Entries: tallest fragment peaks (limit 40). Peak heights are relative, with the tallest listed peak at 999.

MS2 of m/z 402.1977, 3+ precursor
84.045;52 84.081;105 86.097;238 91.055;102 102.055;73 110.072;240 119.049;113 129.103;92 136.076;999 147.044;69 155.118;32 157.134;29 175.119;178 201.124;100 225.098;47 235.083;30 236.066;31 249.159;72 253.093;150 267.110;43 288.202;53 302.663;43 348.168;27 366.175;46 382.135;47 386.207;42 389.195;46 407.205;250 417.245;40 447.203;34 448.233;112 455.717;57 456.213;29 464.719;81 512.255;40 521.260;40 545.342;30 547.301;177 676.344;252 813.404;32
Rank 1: YLDHEVC[Carbamidomethyl]IR
Estimated probability: 0.99
PTMs: carbamidomethylation on C7; Elemental formula: C52H81N15O16S; Bond coverage: 8 of 8; Protein match: Aspartate--tRNA ligase, cytoplasmic (EmuJ_000777100, A0A068YAA8); Protein positions: 69-77; Organism: Echinococcus multilocularis; Order not shown by the fragments: none
Assigned peaks:
84.045;52(imm(E-H2O)) 84.081;105(?) 86.097;238(imm(L/I)) 91.055;102(?) 102.055;73(imm(E)) 110.072;240(imm(H)) 119.049;113(?) 129.103;92(?) 136.076;999(imm(Y)) 147.044;69(?) 155.118;32(?) 157.134;29(?) 175.119;178(y1) 201.124;100(?) 225.098;47(int DH-CO) 235.083;30(?) 236.066;31(?) 249.159;72(a2) 253.093;150(int DH) 267.110;43(int HE) 288.202;53(y2) 302.663;43(?) 348.168;27(?) 366.175;46(int LDH) 382.135;47(int DHE) 386.207;42(?) 389.195;46(?) 407.205;250(y6^2) 417.245;40(?) 447.203;34(?) 448.233;112(y3) 455.717;57(y7-H2O^2) 456.213;29(?) 464.719;81(y7^2) 512.255;40(y8-H2O^2) 521.260;40(y8^2) 545.342;30(?) 547.301;177(y4) 676.344;252(y5) 813.404;32(y6)

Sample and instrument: Species: Echinococcus multilocularis. Vesicle tissue lysed in 8 M urea, reduced, alkylated, short SDS-PAGE, lane cut into five slices, in-gel trypsin digestion; nanoLC C18 40-min gradient on Q Exactive, data-dependent top-10 label-free acquisition. Sample conditions: material: metacestode vesicle tissue; method: nanoLC C18, Q Exactive, data-dependent label-free. Digestion enzyme: trypsin. Peptides were fragmented with HCD.